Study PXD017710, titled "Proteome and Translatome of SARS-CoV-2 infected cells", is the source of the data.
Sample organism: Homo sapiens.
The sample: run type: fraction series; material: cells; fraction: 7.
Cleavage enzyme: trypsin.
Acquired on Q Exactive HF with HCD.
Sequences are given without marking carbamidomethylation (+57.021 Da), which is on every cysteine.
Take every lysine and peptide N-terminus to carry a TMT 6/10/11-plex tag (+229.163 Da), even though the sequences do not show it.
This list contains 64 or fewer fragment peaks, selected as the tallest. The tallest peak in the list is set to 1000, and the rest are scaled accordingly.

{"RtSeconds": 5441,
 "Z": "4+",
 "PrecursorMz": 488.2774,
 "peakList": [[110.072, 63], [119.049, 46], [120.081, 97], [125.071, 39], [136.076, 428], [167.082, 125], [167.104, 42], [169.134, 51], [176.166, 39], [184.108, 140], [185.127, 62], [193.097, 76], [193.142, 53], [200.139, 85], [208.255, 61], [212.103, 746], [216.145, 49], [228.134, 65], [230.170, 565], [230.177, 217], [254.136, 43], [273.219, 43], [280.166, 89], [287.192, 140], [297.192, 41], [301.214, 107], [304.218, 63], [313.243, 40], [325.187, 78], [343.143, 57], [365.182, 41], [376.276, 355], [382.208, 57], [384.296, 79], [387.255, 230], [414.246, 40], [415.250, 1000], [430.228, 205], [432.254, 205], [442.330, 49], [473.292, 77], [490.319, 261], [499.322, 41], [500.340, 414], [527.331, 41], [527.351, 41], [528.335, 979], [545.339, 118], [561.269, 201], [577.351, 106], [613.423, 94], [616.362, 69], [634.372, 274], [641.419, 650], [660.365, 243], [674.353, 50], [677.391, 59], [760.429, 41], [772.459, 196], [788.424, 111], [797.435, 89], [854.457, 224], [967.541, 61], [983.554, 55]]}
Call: GQILMPNIGYGSNK, near certain
Mods: only the fixed ones
Formula: C81[13C]8H146N20[15N]2O24S
Calculated monoisotopic mass: 1949.0810 Da
Precursor error: -0.3 ppm
Share of listed intensity explained: 71%
Bonds covered: 12 of 13
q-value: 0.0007
Taxon: Homo sapiens
Observed mass: 1949.080 Da
Order taken from the database: P6-N7
Fragment ions:
415.250  b2+
528.335  b3+
212.103  internal-PN
641.419  b4+
230.170  cleaved tag
136.076  Y immonium
500.340  a3+
376.276  y1+
634.372  y4+
490.319  y2+
387.255  a2+
854.457  y6+
772.459  b5+
184.108  internal-PN-CO
287.192  b1+
577.351  y3+
613.423  a4+
797.435  y5+
200.139  internal-NI-CO
325.187  internal-PNI
473.292  y2-NH3+
616.362  y4-H2O+
228.134  internal-NI
967.541  y7+
382.208  internal-PNIG
343.143  internal-MPN
983.554  b7+